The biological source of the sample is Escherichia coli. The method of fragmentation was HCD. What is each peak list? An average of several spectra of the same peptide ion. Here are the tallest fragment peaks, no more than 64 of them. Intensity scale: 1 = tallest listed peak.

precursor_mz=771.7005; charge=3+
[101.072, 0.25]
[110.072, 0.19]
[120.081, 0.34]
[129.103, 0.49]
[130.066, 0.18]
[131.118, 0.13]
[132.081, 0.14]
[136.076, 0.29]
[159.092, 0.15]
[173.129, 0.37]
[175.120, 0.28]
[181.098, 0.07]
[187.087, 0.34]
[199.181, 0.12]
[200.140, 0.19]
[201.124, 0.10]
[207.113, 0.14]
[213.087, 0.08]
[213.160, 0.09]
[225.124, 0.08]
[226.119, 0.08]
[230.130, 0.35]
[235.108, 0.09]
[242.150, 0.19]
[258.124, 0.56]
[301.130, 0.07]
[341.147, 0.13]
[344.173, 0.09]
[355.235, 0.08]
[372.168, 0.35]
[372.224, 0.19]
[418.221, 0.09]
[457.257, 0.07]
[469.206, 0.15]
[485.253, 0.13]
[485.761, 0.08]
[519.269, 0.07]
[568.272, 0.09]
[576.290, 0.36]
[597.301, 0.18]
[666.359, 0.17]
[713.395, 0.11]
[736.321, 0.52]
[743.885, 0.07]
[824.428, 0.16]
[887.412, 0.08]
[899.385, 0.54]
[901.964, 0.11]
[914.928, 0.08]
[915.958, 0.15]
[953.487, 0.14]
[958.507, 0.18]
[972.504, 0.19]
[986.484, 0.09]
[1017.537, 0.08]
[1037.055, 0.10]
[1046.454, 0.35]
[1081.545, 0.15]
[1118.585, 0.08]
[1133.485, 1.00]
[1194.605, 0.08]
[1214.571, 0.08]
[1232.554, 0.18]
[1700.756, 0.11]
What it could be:
1. AWNIKPDQQVSFYC(cam)GTGWR (prob. 99%)
Mods: carbamidomethylation on C14 | Calculated monoisotopic mass: 2312.0797 Da | Intensity explained: 59% | Bonds covered: 14 of 18 | Residues whose order the peaks leave open: A1-W2, P6-Q8, G17-W18
Peak annotations: 1133.485 y9 | 258.124 b2 | 899.385 y7 | 736.321 y6 | 576.290 y5 | 230.130 a2 | 372.168 b3 | 1046.454 y8 | 120.081 immonium F | 136.076 immonium Y | 175.120 y1 | 101.072 immonium Q | 1232.554 y10 | 159.092 immonium W | 469.206 int PDQQ | 1081.545 b9 | 207.113 int SF-CO | 953.487 b8 | 485.253 b4 | 341.147 int PDQ | 1700.756 y14 | 568.272 int PDQQV | 418.221 y3 | 344.173 a3 | 235.108 int SF | 914.928 y15²⁺ | 213.087 int PD | 301.130 int WN | 457.257 a4 | 519.269 y4